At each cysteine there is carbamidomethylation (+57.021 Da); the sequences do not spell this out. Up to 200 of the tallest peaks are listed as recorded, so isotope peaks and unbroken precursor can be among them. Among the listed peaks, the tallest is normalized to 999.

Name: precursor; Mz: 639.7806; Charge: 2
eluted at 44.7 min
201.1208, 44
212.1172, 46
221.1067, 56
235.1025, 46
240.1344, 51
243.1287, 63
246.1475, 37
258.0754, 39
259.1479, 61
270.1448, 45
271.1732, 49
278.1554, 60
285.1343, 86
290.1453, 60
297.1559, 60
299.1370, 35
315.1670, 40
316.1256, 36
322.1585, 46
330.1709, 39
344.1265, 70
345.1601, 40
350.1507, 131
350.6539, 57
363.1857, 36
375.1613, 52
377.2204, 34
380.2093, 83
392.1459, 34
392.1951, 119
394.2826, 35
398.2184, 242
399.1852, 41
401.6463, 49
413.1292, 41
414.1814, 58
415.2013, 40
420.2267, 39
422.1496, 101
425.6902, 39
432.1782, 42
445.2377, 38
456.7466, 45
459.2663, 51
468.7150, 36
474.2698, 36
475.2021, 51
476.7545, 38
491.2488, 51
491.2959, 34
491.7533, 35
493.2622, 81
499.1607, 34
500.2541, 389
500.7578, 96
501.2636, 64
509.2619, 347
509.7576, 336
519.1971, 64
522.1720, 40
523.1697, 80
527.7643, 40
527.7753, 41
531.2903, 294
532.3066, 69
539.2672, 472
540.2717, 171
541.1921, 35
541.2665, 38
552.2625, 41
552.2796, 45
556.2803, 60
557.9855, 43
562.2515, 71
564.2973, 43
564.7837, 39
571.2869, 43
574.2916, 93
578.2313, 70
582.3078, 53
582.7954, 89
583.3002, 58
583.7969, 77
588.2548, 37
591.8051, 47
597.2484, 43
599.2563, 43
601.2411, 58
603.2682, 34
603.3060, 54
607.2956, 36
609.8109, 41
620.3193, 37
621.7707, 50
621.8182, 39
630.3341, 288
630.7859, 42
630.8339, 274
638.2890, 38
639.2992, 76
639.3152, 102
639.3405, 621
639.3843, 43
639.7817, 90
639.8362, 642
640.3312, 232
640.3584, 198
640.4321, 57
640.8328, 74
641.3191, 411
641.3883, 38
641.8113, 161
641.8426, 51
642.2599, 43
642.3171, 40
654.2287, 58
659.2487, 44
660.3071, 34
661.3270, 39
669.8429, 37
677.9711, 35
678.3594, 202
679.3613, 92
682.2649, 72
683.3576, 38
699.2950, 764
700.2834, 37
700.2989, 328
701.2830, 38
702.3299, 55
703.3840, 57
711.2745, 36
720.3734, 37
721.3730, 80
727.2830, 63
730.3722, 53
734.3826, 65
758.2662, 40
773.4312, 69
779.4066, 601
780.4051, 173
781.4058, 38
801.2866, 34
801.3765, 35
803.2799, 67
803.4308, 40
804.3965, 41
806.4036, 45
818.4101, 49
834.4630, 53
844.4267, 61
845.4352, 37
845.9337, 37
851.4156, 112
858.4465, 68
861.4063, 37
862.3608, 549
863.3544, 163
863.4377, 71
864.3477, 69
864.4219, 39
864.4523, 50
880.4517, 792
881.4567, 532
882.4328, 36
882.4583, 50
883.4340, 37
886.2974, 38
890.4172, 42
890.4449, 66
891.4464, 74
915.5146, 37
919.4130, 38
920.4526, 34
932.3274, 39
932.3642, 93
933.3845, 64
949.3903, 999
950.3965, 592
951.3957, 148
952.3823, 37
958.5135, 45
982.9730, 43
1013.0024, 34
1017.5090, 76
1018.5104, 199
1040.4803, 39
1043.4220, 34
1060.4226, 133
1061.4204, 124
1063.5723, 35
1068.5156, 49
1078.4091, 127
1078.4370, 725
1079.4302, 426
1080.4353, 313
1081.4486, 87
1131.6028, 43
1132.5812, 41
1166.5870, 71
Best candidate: SLESYCFNMK (prob. 99%)
Modified residues: only the fixed ones | Chemical formula: C55H83N13O18S2 | Calculated monoisotopic mass: 1277.5420 Da | Intensity explained: 28% | Backbone bonds with an ion: 7 of 9 | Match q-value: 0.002 | Precursor neutral mass: 1277.547 Da | Termini: one end was not made by the enzyme | Order not fixed by the main ion series: S1-L2, M9-K10
Identified fragments:
201.1208: b2
278.1554: y2
330.1709: b3
350.1507: y5++
350.6539: y5++ isotope
392.1951: y3
399.1852: b4-H2O
422.1496: internal CFN
475.2021: y7++
539.2672: y4
540.2717: y4 isotope
562.2515: b5-H2O
630.7859: parent-H2O++
639.7817: parent++
682.2649: y5-NH3
699.2950: y5
700.2989: y5 isotope
862.3608: y6
932.3642: y7-NH3
949.3903: y7
950.3965: y7 isotope
951.3957: y7 2nd isotope
1060.4226: y8-H2O
1061.4204: y8-H2O isotope
1078.4370: y8

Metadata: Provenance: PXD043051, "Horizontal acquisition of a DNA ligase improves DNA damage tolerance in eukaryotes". Sample from Adineta vaga. The peptides come from proteins digested with trypsin. Source instrument: timsTOF Pro.